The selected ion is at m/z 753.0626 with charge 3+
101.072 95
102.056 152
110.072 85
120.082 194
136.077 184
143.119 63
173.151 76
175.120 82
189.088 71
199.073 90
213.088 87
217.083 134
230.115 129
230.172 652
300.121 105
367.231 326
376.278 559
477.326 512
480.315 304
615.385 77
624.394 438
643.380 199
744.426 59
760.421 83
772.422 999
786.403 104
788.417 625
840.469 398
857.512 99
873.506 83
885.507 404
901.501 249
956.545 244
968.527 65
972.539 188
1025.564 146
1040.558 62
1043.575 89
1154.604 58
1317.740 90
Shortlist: no confident match

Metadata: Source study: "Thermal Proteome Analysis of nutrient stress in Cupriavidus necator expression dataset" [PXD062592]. Organism(s): Cupriavidus necator H16. Sample conditions: strain: H16; material: cells. Digestion of the proteins employed trypsin. Instrument | Q Exactive. Fragments with a clear isotope pattern were recalculated as singly charged ions.